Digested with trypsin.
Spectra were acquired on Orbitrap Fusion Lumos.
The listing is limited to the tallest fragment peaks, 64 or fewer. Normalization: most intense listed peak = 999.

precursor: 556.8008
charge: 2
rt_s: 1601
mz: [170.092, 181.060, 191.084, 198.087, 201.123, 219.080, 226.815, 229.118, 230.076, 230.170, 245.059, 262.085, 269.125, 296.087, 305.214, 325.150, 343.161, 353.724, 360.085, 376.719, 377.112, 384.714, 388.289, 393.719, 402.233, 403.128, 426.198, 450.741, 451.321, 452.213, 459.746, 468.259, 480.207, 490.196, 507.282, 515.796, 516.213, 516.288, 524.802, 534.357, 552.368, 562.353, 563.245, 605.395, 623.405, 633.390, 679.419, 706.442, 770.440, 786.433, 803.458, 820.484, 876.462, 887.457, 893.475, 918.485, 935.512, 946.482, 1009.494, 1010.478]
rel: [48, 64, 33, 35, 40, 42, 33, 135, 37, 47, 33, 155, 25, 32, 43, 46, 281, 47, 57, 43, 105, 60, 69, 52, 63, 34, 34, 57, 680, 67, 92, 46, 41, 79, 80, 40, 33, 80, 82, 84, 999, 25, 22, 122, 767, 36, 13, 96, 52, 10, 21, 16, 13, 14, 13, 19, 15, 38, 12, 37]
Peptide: LDNM[Oxidation]ATK[TMTpro] (98%)
Modifications: oxidation on M4 and a TMTpro tag on K7
Intensity explained: 73%
Cleavages seen: 5 of 6
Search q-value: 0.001
Stretches of unproven order: L1-D2
Fragment annotation: y2 = 552.368 | y3 = 623.405 | y1 = 451.321 | b3 = 343.161 | internal NM[Oxidation] = 262.085 | b2 = 229.118 | y3-H2O = 605.395 | internal DNM[Oxidation] = 377.112 | y4-CH4SO = 706.442 | y2-H2O = 534.357 | precursor-CH4SO²⁺ = 524.802 | b4 = 490.196 | y4 = 770.440 | b3-H2O = 325.150 | tag ion = 305.214 | y4-H2O²⁺ = 376.719 | internal M[Oxidation]A = 219.080 | a2 = 201.123 | internal DN = 230.076 | b4-CH4SO = 426.198 | internal M[Oxidation]A-CO = 191.084 | y5-CH4SO = 820.484 | y6-CH4SO = 935.512